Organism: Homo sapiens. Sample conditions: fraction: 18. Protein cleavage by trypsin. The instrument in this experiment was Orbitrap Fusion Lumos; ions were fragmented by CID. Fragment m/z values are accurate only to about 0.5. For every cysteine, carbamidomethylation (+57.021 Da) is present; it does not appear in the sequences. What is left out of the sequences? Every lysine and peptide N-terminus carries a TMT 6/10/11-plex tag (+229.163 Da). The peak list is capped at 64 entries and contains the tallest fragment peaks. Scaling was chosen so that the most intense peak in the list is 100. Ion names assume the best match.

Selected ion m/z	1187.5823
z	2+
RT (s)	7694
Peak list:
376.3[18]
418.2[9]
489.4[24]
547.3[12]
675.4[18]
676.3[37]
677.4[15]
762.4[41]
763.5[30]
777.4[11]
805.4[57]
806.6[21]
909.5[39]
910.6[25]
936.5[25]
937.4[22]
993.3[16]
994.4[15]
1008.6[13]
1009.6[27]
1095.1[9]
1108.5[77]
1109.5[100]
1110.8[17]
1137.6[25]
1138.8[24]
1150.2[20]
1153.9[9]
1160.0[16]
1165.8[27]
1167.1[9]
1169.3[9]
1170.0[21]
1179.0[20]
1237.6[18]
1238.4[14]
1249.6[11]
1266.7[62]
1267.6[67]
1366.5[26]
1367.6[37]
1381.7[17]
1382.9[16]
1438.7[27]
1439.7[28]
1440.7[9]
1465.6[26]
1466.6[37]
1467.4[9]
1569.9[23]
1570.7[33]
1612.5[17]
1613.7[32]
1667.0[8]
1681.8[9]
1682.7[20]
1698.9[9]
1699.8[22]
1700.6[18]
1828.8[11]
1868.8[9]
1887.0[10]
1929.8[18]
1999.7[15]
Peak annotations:
y1 +K	376.3
y2 +L	489.4
y3 +W	675.4
y4 +S	762.4
y5 +F	909.5
y6 +V	1008.6
y7 +E	1137.6
y8 +E	1266.7
y9 +D	1381.7
y10 +G	1438.7
y11 +M	1569.9
y12 +E	1698.9
b3 +SET	547.3
b4 +E	676.3
b5 +E	805.4
b6 +M	936.5
b7 +G	993.3
b8 +D	1108.5
b9 +E	1237.6
b10 +E	1366.5
b11 +V	1465.6
b13 +FS	1699.8
y8-NH3	1249.6
a2	418.2
a5	777.4
b13-H2O or y12-NH3	1681.8
b4 M+1	677.4
b5 M+1	806.6
y5 M+1	910.6
b9 M+1	1238.4
y9 M+1	1382.9
y10 M+1	1439.7
Interpretation: SETEEMGDEEVFSWLK
Reliability: high, 99%
Mods: only the fixed ones
Molecular formula: C99[13C]8H162N20[15N]2O36S
Explained intensity: 52%
Residues the ladder does not order: S1-T3